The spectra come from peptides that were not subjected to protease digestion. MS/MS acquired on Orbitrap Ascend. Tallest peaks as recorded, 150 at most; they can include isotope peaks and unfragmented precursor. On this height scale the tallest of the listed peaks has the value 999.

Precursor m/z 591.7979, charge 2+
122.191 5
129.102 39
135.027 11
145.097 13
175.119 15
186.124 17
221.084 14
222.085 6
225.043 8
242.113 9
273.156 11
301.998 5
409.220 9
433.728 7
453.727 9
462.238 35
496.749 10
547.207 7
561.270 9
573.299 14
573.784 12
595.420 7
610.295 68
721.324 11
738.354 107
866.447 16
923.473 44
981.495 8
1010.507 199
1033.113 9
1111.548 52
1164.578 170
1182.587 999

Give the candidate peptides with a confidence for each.
1. ATSGKQSNFSR (secure, 99%)

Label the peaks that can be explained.
145.097 a(2)+, 175.119 y(1)+, 242.113 b(3)-H2O+, 273.156 internal-SGK, 409.220 y(3)+, 433.728 y(7)++, 453.727 y(8)-NH3++, 462.238 y(8)++, 496.749 y(9)-H2O++, 573.299 b(6)+, 610.295 y(5)+, 721.324 y(6)-NH3+, 738.354 y(6)+, 866.447 y(7)+, 923.473 y(8)+, 1010.507 y(9)+, 1111.548 y(10)+, 1182.587 precursor+

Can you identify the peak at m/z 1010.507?
You are looking at y(9)+ at m/z 1010.507, which corresponds to the last 9 residues (SGKQSNFSR), charge 1+.

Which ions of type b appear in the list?
b6.

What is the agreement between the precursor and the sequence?
We calculate m/z 591.7967, so the error is +2.0 ppm.

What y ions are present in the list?
y1, y3, y5, y6, y7, y8, y9 and y10.